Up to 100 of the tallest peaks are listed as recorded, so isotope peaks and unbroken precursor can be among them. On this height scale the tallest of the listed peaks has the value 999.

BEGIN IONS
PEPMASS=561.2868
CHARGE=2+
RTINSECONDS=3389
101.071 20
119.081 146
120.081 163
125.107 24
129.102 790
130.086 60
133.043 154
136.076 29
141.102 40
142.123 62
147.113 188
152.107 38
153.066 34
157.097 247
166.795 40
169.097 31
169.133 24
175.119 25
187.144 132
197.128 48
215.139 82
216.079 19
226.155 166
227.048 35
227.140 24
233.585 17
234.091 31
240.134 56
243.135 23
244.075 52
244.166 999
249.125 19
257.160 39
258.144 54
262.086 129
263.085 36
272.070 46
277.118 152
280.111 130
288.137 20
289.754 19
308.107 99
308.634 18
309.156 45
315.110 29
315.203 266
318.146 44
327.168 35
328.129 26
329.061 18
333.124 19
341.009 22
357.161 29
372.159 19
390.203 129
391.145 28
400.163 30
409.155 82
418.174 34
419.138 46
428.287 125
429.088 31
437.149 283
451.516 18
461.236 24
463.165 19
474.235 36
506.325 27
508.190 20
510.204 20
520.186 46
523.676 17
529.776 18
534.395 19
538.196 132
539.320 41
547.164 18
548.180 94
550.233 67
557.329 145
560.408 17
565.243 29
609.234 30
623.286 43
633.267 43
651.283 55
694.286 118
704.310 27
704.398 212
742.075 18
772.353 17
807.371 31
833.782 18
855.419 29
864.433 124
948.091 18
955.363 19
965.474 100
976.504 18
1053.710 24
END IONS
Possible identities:
1. [+43.0058]-LTC[+57.0215]FELAPK - 99%
Molecular formula: C50H80N12O15S
Monoisotopic mass: 1120.5587 Da
Error: +0.3 ppm
Bonds covered: 8 of 8
From protein: Gamma-interferon-inducible protein 16 (IFI16, Q16666)
Position in protein: 735-743
Taxon: Homo sapiens
Precursor neutral mass: 1120.559 Da
Stretches of unproven order: none
Matched peaks:
120.08,imm(F)
129.10,a_1
130.09,y_1-NH3
133.04,imm(C(cam))
141.10,internal AP-CO
147.11,y_1
157.10,b_1
169.10,internal AP
215.14,internal EL-CO
226.16,y_2-H2O
227.14,y_2-NH3
234.09,internal TC[+57.0215]-CO
240.13,b_2-H2O
243.14,internal EL
244.08,internal TC[+57.0215]-H2O
244.17,y_2
249.13,internal FE-CO
258.14,b_2
262.09,internal TC[+57.0215]
277.12,internal FE
280.11,internal C[+57.0215]F-CO
308.11,internal C[+57.0215]F
315.20,y_3
390.20,internal FEL
391.15,internal TC[+57.0215]F-H2O
400.16,b_3-H2O
409.16,internal TC[+57.0215]F
418.17,b_3
419.14,internal C[+57.0215]FE-H2O
428.29,y_4
437.15,internal C[+57.0215]FE
461.24,internal FELA
474.24,y_8-H2O 2+
538.20,internal TC[+57.0215]FE
539.32,y_5-H2O
550.23,internal C[+57.0215]FEL
557.33,y_5
565.24,b_4
694.29,b_5
704.40,y_6
807.37,b_6
864.43,y_7
965.47,y_8

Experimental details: The specimen is from Homo sapiens. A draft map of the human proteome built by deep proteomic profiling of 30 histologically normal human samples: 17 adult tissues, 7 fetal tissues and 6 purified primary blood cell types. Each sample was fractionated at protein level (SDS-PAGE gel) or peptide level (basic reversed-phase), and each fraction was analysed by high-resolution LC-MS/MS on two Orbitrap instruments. Conditions of this sample: clinical group: histologically normal; time: adult; material: CD4+ T cells; extract: basic reversed-phase peptide fractionation; method: basic reversed-phase fractionation, LTQ Orbitrap Velos; fraction: 22. Proteins were cut into peptides with trypsin. How were the ions fragmented? By HCD.